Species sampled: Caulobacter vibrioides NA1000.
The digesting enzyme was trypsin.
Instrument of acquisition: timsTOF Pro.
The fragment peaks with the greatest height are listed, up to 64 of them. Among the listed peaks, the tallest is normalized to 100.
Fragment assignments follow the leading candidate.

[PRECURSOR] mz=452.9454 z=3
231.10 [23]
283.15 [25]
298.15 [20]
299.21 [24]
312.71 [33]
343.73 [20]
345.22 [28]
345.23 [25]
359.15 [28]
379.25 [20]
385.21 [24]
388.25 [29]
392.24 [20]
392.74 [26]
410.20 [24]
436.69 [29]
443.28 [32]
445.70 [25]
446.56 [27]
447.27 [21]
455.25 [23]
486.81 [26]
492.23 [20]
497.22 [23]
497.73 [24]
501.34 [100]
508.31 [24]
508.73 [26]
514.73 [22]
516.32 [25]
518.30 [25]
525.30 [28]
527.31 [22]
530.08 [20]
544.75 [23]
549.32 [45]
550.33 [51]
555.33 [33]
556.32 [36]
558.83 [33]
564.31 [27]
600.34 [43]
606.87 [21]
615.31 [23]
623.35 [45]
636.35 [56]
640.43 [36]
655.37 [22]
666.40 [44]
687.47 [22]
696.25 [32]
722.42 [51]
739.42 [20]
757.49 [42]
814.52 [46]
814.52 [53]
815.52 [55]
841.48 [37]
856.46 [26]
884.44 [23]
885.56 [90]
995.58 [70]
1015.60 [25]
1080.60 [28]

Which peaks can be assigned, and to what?
388.25 is y3 +QIK, 501.34 is y4 +I, 343.73 is y5++ +K[Carbamidomethyl], 757.49 is y6 +A, 379.25 is y6++, 814.52 is y7 +G, 885.56 is y8 +A, 443.28 is y8++, 600.34 is b6, 549.32 is b10++, 455.25 is b4-NH3, 525.30 is b5-H2O, 1080.60 is b10-NH3, 447.27 is precursor-NH3+++

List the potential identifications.
KLTEAGAK[Carbamidomethyl]IQIK - highly likely

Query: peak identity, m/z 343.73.
m/z 343.73 is due to y5++, that is, the last 5 residues (KIQIK), charge 2+.